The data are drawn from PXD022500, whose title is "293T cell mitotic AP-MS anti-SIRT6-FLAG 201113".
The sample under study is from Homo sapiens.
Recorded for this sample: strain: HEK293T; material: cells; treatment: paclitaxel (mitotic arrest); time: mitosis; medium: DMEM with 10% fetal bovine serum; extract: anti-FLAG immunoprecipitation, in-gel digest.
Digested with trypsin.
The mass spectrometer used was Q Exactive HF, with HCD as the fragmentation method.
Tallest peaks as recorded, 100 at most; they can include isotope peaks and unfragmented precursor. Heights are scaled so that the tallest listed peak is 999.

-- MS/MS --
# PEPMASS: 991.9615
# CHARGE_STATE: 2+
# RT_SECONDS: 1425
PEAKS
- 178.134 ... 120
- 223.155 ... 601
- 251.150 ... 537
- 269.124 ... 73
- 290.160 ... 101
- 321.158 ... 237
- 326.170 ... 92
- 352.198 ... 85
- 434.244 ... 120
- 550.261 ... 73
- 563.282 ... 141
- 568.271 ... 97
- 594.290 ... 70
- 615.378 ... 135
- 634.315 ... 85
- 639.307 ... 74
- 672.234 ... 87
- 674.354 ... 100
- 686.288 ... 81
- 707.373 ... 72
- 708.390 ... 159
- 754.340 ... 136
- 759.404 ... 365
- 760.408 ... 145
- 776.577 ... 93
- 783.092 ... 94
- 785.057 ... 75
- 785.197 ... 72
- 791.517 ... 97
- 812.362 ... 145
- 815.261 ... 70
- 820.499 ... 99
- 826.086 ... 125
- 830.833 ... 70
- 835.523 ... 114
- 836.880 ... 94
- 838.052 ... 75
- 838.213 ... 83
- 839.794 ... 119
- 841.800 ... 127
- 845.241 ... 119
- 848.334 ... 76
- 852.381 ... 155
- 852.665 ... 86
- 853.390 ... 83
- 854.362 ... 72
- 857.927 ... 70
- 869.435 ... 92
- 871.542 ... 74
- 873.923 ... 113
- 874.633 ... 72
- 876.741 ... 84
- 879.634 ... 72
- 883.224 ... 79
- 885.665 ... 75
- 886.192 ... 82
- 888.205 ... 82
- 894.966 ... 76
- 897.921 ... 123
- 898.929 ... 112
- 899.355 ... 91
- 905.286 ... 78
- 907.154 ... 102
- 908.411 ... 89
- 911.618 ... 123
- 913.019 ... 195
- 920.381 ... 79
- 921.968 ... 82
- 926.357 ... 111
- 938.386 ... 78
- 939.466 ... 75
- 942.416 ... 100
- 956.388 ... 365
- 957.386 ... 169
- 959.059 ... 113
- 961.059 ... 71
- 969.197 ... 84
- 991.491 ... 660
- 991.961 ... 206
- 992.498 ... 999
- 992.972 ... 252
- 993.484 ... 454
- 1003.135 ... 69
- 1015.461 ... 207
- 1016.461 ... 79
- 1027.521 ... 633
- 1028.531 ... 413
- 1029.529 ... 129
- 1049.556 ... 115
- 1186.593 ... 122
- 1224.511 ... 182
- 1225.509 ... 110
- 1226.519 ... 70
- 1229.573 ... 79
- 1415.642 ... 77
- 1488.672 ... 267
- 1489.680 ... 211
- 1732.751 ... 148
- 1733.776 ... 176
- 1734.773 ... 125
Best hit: HITSEADSDPGNPVELC(+71.04)K (prob. 75%) / anything else (prob. 25%)
Precursor neutral mass: 1981.908 Da
Peak assignments:
- 321.16: y2
- 434.24: y3
- 563.28: y4
- 759.40: y6
- 1027.52: y9
- 1229.57: y11
- 1415.64: y13
- 1732.75: y16
- 251.15: b2
- 352.20: b3
- 568.27: b5
- 639.31: b6
- 754.34: b7
- 956.39: b9
- 1224.51: b12
- 550.26: b5-H2O
- 938.39: b9-H2O
- 223.16: a2
- 991.96: parent²⁺
- 269.12: internal PGN
- 326.17: internal PVE
- 594.29: internal PGNPVE
- 760.41: y6 M+1
- 957.39: b9 M+1
- 1028.53: y9 M+1
- 1029.53: y9 M+2
- 1225.51: b12 M+1
- 1226.52: b12 M+2